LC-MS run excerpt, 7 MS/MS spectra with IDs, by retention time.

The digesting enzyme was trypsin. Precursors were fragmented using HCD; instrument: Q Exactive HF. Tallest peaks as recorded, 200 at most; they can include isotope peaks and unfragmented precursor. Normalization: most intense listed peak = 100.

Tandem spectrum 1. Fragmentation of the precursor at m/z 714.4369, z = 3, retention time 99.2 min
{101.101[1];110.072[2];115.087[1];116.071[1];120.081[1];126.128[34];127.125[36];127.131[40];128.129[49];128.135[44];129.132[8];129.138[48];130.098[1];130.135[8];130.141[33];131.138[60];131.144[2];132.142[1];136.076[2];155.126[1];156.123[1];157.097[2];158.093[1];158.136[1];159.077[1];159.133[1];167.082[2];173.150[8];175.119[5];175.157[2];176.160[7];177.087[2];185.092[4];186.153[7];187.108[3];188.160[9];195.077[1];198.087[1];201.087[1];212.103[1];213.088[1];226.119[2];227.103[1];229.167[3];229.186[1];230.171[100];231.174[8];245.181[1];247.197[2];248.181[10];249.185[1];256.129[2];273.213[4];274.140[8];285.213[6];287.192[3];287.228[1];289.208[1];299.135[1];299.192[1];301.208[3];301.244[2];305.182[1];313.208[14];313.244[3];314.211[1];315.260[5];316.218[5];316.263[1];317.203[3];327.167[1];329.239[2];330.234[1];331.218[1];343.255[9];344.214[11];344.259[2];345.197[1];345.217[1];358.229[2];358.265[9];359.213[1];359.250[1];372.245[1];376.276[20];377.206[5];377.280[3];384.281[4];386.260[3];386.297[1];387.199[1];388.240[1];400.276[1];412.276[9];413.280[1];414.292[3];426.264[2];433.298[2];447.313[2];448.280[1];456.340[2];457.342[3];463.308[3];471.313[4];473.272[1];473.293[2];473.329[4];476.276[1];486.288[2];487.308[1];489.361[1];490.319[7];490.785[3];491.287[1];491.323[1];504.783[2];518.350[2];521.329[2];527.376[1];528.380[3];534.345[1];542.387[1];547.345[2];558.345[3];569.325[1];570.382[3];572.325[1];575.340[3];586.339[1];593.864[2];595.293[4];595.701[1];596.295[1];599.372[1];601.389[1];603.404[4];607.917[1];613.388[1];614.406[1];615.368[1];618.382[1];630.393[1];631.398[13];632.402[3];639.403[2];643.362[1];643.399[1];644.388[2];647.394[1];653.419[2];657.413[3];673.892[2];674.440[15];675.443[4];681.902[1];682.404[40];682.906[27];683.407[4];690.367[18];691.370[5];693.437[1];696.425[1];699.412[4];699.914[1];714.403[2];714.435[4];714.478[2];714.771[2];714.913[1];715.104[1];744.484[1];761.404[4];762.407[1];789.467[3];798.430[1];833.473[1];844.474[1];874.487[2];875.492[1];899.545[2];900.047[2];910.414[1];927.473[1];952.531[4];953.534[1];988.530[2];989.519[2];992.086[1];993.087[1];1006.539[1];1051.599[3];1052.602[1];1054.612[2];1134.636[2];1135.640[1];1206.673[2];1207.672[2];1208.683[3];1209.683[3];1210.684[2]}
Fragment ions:
230.171 → tag ion
131.138 → tag reporter
128.129 → tag reporter
129.138 → tag reporter
128.135 → tag reporter
127.131 → tag reporter
127.125 → tag reporter
126.128 → tag reporter
130.141 → tag reporter
376.276 → y1
631.398 → y4
344.214 → b1
358.265 → y1-H2O
231.174 → tag ion M+1
129.132 → tag reporter
130.135 → tag reporter
316.218 → a1
714.435 → p+++
699.412 → b9++
632.402 → y4 M+1
463.308 → y2
377.280 → y1 M+1
714.771 → p+++ M+1
899.545 → y13++
900.047 → y13++ M+1
131.144 → tag reporter
744.484 → y5
927.473 → b7
607.917 → y7++
132.142 → tag reporter M+1
715.104 → p+++ M+2
699.914 → b9++ M+1
569.325 → b3
345.217 → b1 M+1
534.345 → y3
359.250 → y1-NH3
613.388 → y4-H2O
798.430 → b6
Plausible peptides:
#1 [+229.1629]-NPQTGAEIK[+229.1629]IPASK[+229.1629] - fairly confident
Theoretical neutral mass: 2140.2824 Da
Order not shown by the fragments: P2-Q3, T4-A6, I8-K9

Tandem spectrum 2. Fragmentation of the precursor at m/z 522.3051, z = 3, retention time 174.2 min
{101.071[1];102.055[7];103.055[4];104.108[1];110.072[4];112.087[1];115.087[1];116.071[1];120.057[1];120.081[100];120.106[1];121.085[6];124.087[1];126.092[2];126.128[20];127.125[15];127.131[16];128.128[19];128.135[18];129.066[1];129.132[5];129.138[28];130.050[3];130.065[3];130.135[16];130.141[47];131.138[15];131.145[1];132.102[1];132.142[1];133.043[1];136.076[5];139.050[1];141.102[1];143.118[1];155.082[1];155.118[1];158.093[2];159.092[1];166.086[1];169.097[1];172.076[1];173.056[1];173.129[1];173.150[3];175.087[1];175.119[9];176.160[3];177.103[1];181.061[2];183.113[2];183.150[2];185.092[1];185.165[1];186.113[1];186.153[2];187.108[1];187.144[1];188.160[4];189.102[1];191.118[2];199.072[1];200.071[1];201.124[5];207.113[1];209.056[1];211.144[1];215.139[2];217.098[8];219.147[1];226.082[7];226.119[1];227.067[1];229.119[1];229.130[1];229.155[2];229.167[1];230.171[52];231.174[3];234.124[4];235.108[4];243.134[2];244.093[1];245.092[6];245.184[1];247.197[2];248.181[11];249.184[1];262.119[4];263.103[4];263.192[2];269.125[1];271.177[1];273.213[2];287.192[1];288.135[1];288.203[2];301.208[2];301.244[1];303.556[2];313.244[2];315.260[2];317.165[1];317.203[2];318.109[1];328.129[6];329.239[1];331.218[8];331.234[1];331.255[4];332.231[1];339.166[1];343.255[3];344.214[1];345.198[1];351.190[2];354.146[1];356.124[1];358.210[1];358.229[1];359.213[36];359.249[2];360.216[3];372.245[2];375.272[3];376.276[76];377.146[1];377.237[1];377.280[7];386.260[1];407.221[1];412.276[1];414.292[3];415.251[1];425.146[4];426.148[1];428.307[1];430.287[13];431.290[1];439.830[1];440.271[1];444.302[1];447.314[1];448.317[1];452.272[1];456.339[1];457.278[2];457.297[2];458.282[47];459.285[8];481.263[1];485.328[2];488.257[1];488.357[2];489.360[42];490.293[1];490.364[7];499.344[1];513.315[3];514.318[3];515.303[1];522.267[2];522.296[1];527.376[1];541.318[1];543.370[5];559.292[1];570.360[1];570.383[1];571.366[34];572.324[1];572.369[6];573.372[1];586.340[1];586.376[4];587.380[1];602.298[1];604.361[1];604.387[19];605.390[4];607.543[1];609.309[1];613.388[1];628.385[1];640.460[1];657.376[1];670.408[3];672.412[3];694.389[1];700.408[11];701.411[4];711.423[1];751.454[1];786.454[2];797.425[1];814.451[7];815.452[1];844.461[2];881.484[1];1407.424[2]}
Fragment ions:
120.081 → imm. F
376.276 → y1
230.171 → tag ion
458.282 → b2
130.141 → tag reporter
489.360 → y2
359.213 → b1
571.366 → b3
129.138 → tag reporter
126.128 → tag reporter
604.387 → y3
128.128 → tag reporter
128.135 → tag reporter
130.135 → tag reporter
127.131 → tag reporter
127.125 → tag reporter
131.138 → tag reporter
430.287 → a2
700.408 → b4
459.285 → b2 M+1
331.218 → a1
814.451 → b5
102.055 → imm. E
226.082 → internal EN-H2O
377.280 → y1 M+1
490.364 → y2 M+1
121.085 → imm. F M+1
572.369 → b3 M+1
543.370 → a3
129.132 → tag reporter
201.124 → internal DL-CO
234.124 → internal NF-CO
263.103 → internal FD
262.119 → internal NF
586.376 → y3-H2O
605.390 → y3 M+1
701.411 → b4 M+1
235.108 → internal FD-CO
231.174 → tag ion M+1
672.412 → a4
360.216 → b1 M+1
359.249 → y1-NH3
243.134 → internal LE
786.454 → a5
215.139 → internal LE-CO
131.145 → tag reporter
815.452 → b5 M+1
431.290 → a2 M+1
587.380 → y3-H2O M+1
377.146 → internal NFD
244.093 → internal EN
229.119 → internal DL
245.184 → y2++
573.372 → b3 M+2
440.271 → b2-H2O
797.425 → b5-NH3
751.454 → y4
132.142 → tag reporter M+1
Plausible peptides:
#1 [+229.1629]-EVLENFDLK[+229.1629] - confident
Theoretical neutral mass: 1563.8914 Da
Order not shown by the fragments: none

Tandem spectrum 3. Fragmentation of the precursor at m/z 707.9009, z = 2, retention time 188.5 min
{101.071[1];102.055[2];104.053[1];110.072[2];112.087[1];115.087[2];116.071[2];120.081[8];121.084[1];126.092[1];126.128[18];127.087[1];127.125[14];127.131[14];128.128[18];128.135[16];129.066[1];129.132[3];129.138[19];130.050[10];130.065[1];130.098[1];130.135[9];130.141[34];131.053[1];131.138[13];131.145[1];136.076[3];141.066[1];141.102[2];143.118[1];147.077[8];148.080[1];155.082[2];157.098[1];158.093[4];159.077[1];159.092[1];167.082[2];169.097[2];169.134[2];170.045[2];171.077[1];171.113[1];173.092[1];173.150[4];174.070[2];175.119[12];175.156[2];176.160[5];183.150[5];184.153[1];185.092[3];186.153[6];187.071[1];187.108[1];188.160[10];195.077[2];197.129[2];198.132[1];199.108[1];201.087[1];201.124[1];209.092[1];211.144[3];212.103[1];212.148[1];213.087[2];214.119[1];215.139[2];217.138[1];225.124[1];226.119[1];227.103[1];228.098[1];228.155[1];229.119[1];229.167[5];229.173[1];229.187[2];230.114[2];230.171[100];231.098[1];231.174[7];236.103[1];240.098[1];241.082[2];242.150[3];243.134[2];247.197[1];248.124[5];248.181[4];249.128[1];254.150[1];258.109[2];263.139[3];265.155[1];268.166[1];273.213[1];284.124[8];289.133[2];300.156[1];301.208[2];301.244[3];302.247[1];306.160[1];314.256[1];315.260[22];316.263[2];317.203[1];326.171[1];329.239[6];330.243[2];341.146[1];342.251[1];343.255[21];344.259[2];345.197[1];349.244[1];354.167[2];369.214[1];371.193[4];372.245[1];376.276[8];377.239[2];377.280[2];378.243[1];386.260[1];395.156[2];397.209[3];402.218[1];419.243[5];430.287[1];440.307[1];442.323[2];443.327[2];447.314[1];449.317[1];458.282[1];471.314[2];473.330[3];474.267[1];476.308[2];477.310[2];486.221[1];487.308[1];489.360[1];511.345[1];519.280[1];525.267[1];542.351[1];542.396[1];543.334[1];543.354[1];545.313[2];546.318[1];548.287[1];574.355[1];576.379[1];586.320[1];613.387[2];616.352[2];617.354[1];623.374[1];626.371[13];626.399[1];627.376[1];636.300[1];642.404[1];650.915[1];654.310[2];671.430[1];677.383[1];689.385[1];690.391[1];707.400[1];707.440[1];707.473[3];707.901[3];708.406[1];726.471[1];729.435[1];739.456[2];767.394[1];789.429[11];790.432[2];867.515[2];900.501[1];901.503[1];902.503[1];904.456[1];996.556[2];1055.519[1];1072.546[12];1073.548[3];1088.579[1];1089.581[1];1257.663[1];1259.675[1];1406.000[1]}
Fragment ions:
230.171 → tag ion
130.141 → tag reporter
315.260 → a1
343.255 → b1
129.138 → tag reporter
128.128 → tag reporter
126.128 → tag reporter
128.135 → tag reporter
127.125 → tag reporter
127.131 → tag reporter
131.138 → tag reporter
626.371 → b4
1072.546 → y9
175.119 → y1
789.429 → y6
130.135 → tag reporter
284.124 → internal PAD
231.174 → tag ion M+1
419.243 → y3
158.093 → y1-NH3
371.193 → internal LQE
1073.548 → y9 M+1
707.901 → p++
397.209 → internal PADL
129.132 → tag reporter
790.432 → y6 M+1
654.310 → internal PADLQE
996.556 → b7
344.259 → b1 M+1
289.133 → y2-NH3
739.456 → b5
867.515 → b6
102.055 → imm. E
316.263 → a1 M+1
627.376 → b4 M+1
101.071 → imm. Q
306.160 → y2
525.267 → internal PADLQ
904.456 → y7
131.145 → tag reporter
402.218 → y3-NH3
112.087 → imm. R-NH3
511.345 → b3
548.287 → y4
104.053 → imm. M
440.307 → b2
708.406 → p++ M+1
300.156 → internal ADL
1055.519 → y9-NH3
486.221 → internal DLQE
Plausible peptides:
#1 [+229.1629]-LPADLQEIMR - confident
Theoretical neutral mass: 1413.7853 Da
Order not shown by the fragments: none

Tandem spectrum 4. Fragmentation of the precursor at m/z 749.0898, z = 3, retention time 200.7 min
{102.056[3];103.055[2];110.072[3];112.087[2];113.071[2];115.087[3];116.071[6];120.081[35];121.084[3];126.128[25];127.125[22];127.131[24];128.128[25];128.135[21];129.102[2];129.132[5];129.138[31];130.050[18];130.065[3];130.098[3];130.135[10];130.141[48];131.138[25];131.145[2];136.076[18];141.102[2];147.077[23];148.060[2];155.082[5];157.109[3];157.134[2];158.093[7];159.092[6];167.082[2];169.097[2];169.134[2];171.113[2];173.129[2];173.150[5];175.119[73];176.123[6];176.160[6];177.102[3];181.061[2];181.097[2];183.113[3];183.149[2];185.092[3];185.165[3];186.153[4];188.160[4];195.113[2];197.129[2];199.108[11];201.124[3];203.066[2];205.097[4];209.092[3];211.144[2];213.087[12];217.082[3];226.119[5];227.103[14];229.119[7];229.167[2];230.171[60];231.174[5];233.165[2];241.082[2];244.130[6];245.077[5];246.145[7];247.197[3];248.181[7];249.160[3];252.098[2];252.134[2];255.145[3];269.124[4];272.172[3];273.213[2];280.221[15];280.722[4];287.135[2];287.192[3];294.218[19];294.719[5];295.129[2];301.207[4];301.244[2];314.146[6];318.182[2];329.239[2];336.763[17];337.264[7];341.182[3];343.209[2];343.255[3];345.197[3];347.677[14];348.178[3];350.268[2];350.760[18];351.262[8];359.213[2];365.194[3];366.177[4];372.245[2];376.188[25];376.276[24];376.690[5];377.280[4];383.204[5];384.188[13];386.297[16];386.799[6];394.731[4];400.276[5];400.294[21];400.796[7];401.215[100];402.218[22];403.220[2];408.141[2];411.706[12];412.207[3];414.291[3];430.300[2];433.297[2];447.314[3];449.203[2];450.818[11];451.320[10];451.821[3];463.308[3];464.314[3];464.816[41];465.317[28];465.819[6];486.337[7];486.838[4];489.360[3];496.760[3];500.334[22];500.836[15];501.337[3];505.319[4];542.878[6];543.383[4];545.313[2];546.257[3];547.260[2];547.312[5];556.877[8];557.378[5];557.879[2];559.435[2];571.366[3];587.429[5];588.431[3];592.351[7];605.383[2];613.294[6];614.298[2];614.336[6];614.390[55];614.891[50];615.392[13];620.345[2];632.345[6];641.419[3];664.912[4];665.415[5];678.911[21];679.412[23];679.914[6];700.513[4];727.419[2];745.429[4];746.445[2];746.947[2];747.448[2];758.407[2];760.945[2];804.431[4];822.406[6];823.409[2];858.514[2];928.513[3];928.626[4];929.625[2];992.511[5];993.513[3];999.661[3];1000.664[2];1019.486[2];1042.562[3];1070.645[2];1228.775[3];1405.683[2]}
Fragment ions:
401.215 → y3
175.119 → y1
230.171 → tag ion
614.390 → b7++
614.891 → b7++ M+1
130.141 → tag reporter
464.816 → b4++
129.138 → tag reporter
465.317 → b4++ M+1
126.128 → tag reporter
131.138 → tag reporter
128.128 → tag reporter
127.131 → tag reporter
500.334 → b5++
402.218 → y3 M+1
127.125 → tag reporter
400.294 → b3++
128.135 → tag reporter
294.218 → b1++
350.760 → b2++
136.076 → imm. Y
500.836 → b5++ M+1
227.103 → internal PE
615.392 → b7++ M+2
384.188 → y3-NH3
199.108 → internal PE-CO
130.135 → tag reporter
351.262 → b2++ M+1
556.877 → b6++
158.093 → y1-NH3
400.796 → b3++ M+1
229.119 → internal VE
465.819 → b4++ M+2
176.123 → y1 M+1
294.719 → b1++ M+1
587.429 → b1
129.132 → tag reporter
383.204 → y3-H2O
557.378 → b6++ M+1
231.174 → tag ion M+1
928.626 → b4
700.513 → b2
102.056 → imm. E
201.124 → internal VE-CO
501.337 → b5++ M+2
588.431 → b1 M+1
157.109 → y1-H2O
999.661 → b5
209.092 → internal PE-H2O
287.135 → y2-NH3
605.383 → b7-H2O++
112.087 → imm. R-NH3
929.625 → b4 M+1
403.220 → y3 M+2
211.144 → internal IP
557.879 → b6++ M+2
1000.664 → b5 M+1
131.145 → tag reporter
183.149 → internal IP-CO
559.435 → a1
Plausible peptides:
#1 [+229.1629]-K[+229.1629]LVEALDDYIPEPER - confident
Theoretical neutral mass: 2244.2407 Da
Order not shown by the fragments: D8-E12, P13-E14

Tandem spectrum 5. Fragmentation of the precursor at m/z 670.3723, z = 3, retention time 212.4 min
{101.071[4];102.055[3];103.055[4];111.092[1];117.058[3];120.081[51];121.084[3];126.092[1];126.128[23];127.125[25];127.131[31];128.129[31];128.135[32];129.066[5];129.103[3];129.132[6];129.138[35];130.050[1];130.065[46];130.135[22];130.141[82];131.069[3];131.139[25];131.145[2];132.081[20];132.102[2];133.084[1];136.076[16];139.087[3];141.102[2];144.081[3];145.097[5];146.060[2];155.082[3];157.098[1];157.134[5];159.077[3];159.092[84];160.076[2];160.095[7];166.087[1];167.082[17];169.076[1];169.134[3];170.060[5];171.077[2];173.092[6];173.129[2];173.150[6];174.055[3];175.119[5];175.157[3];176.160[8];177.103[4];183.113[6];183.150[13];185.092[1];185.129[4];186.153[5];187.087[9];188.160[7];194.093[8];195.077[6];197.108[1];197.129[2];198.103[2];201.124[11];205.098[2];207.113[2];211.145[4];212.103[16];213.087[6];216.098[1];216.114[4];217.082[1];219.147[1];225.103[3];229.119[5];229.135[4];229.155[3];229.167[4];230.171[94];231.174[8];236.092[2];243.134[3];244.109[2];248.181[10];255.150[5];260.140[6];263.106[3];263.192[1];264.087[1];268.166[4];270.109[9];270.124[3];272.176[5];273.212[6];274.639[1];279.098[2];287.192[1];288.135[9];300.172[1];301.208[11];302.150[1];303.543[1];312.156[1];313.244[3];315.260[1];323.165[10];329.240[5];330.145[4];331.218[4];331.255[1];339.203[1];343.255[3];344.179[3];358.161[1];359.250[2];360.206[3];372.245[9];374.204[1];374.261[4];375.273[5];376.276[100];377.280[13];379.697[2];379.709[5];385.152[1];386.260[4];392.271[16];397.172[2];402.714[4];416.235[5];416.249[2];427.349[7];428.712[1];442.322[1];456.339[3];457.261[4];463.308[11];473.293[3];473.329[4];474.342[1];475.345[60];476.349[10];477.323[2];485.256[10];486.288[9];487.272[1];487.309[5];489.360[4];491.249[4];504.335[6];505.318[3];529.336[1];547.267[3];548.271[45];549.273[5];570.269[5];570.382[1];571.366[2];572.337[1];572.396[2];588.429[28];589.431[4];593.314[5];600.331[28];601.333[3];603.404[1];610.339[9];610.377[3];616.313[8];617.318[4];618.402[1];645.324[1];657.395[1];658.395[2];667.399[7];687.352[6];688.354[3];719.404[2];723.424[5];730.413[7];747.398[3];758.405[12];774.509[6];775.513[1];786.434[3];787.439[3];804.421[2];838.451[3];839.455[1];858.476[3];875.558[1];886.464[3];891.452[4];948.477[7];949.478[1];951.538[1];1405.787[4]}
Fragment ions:
376.276 → y1
230.171 → tag ion
159.092 → imm. W
130.141 → tag reporter
475.345 → y2
120.081 → imm. F
129.138 → tag reporter
128.135 → tag reporter
128.129 → tag reporter
127.131 → tag reporter
588.429 → y3
600.331 → b4
127.125 → tag reporter
131.139 → tag reporter
126.128 → tag reporter
130.135 → tag reporter
377.280 → y1 M+1
301.208 → b1
476.349 → y2 M+1
372.245 → b2
486.288 → b3
231.174 → tag ion M+1
948.477 → b8
160.095 → imm. W M+1
129.132 → tag reporter
273.212 → a1
774.509 → y4
891.452 → b7
589.431 → y3 M+1
601.333 → b4 M+1
747.398 → b5
121.084 → imm. F M+1
719.404 → a5
131.145 → tag reporter
804.421 → b6
359.250 → y1-NH3
949.478 → b8 M+1
572.337 → a4
775.513 → y4 M+1
875.558 → y5
Plausible peptides:
#1 [+229.1629]-AANNFGSGWTWLVK[+229.1629] - confident
Theoretical neutral mass: 2008.0936 Da
Order not shown by the fragments: none

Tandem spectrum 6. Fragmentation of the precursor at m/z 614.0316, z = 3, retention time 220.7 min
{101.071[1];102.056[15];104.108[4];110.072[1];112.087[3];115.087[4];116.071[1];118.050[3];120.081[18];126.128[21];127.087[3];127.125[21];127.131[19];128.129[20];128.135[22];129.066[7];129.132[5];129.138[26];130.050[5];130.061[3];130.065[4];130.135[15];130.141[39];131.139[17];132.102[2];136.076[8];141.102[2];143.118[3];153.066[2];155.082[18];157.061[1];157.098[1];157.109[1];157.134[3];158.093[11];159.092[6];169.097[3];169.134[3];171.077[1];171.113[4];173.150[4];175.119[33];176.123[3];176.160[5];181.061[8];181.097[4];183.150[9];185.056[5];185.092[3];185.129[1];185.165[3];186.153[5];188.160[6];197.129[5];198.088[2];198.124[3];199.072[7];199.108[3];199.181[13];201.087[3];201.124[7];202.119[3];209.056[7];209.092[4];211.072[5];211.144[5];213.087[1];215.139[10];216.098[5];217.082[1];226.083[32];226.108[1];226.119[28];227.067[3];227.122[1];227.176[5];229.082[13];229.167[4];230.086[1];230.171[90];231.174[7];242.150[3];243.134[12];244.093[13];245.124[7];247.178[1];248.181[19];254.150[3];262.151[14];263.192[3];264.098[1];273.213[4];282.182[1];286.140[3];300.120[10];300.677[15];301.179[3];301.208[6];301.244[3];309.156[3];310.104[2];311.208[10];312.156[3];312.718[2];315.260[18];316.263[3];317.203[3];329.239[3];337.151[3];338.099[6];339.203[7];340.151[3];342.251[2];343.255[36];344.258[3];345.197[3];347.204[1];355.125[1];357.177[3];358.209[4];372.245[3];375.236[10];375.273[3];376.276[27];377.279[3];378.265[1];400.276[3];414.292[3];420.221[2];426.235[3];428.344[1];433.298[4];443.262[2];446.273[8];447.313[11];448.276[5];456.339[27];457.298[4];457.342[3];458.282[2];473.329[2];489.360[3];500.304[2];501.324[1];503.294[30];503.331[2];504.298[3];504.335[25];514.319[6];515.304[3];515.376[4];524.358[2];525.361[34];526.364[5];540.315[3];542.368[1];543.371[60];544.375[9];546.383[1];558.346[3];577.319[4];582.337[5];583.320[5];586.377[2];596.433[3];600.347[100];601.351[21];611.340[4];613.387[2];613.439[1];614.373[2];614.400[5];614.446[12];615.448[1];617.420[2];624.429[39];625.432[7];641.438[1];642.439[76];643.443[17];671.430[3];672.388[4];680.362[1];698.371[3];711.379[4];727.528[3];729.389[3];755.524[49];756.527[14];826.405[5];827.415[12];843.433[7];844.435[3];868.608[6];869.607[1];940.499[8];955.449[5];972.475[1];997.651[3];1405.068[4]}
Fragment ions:
600.347 → y6
230.171 → tag ion
642.439 → b4
543.371 → b3
755.524 → b5
624.429 → b4-H2O
130.141 → tag reporter
343.255 → b1
525.361 → b3-H2O
175.119 → y1
226.083 → internal EN-H2O
503.294 → y5
226.119 → internal PGA
456.339 → b2
129.138 → tag reporter
128.135 → tag reporter
126.128 → tag reporter
601.351 → y6 M+1
127.125 → tag reporter
128.129 → tag reporter
127.131 → tag reporter
315.260 → a1
155.082 → internal PG
643.443 → b4 M+1
131.139 → tag reporter
300.677 → y6++
130.135 → tag reporter
102.056 → imm. E
262.151 → y2
756.527 → b5 M+1
199.181 → internal LL-CO
244.093 → internal EN
614.446 → a4
243.134 → internal LE
158.093 → y1-NH3
375.236 → y3
215.139 → internal LE-CO
544.375 → b3 M+1
446.273 → y4
625.432 → b4-H2O M+1
129.066 → internal GA
843.433 → y8
231.174 → tag ion M+1
201.124 → internal IS
245.124 → y2-NH3
339.203 → internal PGAL
868.608 → b6
129.132 → tag reporter
526.364 → b3-H2O M+1
955.449 → y9-NH3
582.337 → y6-H2O
583.320 → y6-NH3
227.176 → internal LL
826.405 → y8-NH3
216.098 → internal EN-CO
515.376 → a3
711.379 → y7-H2O
358.209 → y3-NH3
301.179 → y6++ M+1
242.150 → internal GAL
344.258 → b1 M+1
729.389 → y7
504.298 → y5 M+1
457.342 → b2 M+1
127.087 → internal PG-CO
426.235 → internal PGALS
727.528 → a5
997.651 → b7
357.177 → internal LEN
112.087 → imm. R-NH3
157.134 → internal AL-CO
316.263 → a1 M+1
176.123 → y1 M+1
844.435 → y8 M+1
972.475 → y9
101.071 → internal GA-CO
615.448 → a4 M+1
185.129 → internal AL
157.109 → y1-H2O
227.122 → internal PGA M+1
428.344 → a2
869.607 → b6 M+1
Plausible peptides:
#1 [+229.1629]-IISVLLENEPGALSR - confident
Theoretical neutral mass: 1839.0669 Da
Order not shown by the fragments: none

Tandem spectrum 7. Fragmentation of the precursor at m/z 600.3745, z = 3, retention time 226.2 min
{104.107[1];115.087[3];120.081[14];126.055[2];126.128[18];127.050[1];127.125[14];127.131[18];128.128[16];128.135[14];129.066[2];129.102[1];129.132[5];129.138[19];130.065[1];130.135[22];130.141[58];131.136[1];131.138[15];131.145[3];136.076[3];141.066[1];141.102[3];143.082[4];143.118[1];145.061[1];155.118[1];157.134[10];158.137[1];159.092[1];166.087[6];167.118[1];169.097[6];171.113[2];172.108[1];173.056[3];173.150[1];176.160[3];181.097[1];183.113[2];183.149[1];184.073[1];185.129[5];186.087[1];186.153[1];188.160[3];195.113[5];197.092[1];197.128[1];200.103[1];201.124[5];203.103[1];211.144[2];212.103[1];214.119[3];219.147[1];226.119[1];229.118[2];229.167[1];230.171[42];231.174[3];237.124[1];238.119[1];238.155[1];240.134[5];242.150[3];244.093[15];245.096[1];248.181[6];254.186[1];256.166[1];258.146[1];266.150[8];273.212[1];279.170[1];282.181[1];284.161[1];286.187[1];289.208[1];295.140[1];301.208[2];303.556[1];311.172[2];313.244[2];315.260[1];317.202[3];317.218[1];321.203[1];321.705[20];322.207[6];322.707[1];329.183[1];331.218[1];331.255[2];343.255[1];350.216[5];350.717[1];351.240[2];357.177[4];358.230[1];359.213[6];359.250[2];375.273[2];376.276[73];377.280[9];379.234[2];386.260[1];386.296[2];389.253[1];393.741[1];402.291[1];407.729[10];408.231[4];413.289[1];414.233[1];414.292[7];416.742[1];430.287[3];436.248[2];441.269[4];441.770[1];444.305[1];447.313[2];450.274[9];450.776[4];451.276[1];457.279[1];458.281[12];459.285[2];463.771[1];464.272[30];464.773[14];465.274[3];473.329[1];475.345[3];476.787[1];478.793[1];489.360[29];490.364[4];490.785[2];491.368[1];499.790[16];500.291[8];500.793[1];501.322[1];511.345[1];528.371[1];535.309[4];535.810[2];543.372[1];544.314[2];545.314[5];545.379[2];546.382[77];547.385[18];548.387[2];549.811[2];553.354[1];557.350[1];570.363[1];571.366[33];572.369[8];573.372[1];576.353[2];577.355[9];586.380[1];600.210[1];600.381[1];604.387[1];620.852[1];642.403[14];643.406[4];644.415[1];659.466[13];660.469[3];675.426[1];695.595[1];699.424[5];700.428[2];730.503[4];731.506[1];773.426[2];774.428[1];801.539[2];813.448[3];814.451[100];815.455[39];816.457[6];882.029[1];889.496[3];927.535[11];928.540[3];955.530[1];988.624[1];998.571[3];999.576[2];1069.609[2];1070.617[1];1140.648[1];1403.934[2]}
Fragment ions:
814.451 → b6
546.382 → y3
376.276 → y1
130.141 → tag reporter
230.171 → tag ion
815.455 → b6 M+1
571.366 → b3
489.360 → y2
130.135 → tag reporter
129.138 → tag reporter
547.385 → y3 M+1
126.128 → tag reporter
127.131 → tag reporter
128.128 → tag reporter
131.138 → tag reporter
244.093 → internal AGD
127.125 → tag reporter
128.135 → tag reporter
642.403 → b4
659.466 → y4
458.281 → b2
927.535 → b7
157.134 → internal LA-CO
377.280 → y1 M+1
572.369 → b3 M+1
816.457 → b6 M+2
359.213 → b1
201.124 → internal DI-CO
129.132 → tag reporter
699.424 → b5
185.129 → internal LA
490.364 → y2 M+1
643.406 → b4 M+1
143.082 → internal AA
730.503 → y5
357.177 → internal LAGD
430.287 → a2
115.087 → internal AA-CO
660.469 → y4 M+1
173.056 → internal GD
928.540 → b7 M+1
214.119 → internal AAA
998.571 → b8
242.150 → internal LAG
231.174 → tag ion M+1
131.145 → tag reporter
548.387 → y3 M+2
999.576 → b8 M+1
359.250 → y1-NH3
171.113 → internal IG
129.066 → internal AG
801.539 → y6
700.428 → b5 M+1
1069.609 → b9
459.285 → b2 M+1
229.118 → internal DI
256.166 → internal IAA
245.096 → internal AGD M+1
1140.648 → b10
143.118 → internal IG-CO
528.371 → y3-H2O
331.218 → a1
573.372 → b3 M+2
158.137 → internal LA-CO M+1
131.136 → tag reporter
644.415 → b4 M+2
543.372 → a3
1070.617 → b9 M+1
731.506 → y5 M+1
145.061 → internal GD-CO
553.354 → b3-H2O
491.368 → y2 M+2
Plausible peptides:
#1 [+229.1629]-EVLAGDIAAAIGLK[+229.1629] - confident
Theoretical neutral mass: 1798.0970 Da
Order not shown by the fragments: none